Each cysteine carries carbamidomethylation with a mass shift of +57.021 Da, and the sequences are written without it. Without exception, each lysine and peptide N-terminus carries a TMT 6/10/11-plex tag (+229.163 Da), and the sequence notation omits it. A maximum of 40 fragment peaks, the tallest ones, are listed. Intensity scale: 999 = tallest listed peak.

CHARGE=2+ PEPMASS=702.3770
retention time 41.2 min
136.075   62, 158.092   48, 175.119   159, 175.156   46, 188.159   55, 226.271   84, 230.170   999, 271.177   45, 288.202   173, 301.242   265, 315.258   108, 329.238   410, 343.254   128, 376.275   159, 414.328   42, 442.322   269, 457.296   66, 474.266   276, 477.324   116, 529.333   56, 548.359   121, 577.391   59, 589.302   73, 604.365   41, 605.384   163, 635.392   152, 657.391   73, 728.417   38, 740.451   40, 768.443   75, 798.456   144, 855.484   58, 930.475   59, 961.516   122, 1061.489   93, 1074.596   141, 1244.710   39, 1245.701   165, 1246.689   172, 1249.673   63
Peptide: IWQASN(deam)GELR
Chance of being right: 99%
Modifications: deamidation on N6; Chemical formula: C59[13C]4H99N16[15N]O19; Calculated mass: 1402.7408 Da; Intensity explained: 41%; Protein: Proteasomal ATPase-associated factor 1 (PAAF1, Q9BRP4); Protein positions: 118-127; Organism: Homo sapiens; Observed mass: 1402.739 Da; Stretches of unproven order: S5-N6, G7-E8
Fragment assignments:
y1+ 175.119
y2+ 288.202
y4+ 474.266
y9+ 1061.489
b1+ 343.254
b2+ 529.333
b3+ 657.391
b4+ 728.417
b6+ 930.475
y1-NH3+ 158.092
y2-NH3+ 271.177
a1+ 315.258
whole tag 230.170

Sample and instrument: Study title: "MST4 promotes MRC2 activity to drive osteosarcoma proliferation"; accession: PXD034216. In terms of species, the sample is from Homo sapiens. Experimental condition: strain: SaOS-2; material: osteosarcoma cells; tmt mix: MST4 overexpression and empty vector control, three replicates each. Digest: trypsin. For these measurements the instrument was Orbitrap Fusion and fragmentation was done by HCD.